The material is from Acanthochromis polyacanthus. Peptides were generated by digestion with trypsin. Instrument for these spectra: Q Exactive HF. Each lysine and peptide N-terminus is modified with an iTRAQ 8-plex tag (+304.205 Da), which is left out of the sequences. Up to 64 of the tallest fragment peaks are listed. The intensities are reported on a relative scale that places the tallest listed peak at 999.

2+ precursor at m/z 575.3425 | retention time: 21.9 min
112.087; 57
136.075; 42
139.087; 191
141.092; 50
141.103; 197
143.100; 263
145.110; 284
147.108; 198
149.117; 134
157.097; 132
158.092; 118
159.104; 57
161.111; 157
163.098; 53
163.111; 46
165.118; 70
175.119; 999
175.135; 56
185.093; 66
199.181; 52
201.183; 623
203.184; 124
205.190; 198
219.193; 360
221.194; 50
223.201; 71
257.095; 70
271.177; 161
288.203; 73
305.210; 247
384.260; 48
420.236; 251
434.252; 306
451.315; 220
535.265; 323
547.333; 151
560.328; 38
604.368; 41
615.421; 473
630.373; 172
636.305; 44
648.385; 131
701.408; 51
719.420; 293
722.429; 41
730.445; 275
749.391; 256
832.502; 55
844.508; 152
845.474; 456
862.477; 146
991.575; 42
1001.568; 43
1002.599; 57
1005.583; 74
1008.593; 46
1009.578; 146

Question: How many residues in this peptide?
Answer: The peptide is 7 residues long.

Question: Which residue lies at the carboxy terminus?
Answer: Arginine, written R.

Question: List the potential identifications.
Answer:
1. DDTLLLR (98%)

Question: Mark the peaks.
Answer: 112.087 (immonium R-NH3), 158.092 (y1-NH3), 175.119 (y1), 271.177 (y2-NH3), 288.203 (y2), 305.210 (intact tag), 384.260 (y3-NH3), 420.236 (b1), 535.265 (b2), 615.421 (y5), 636.305 (b3), 730.445 (y6), 749.391 (b4), 862.477 (b5)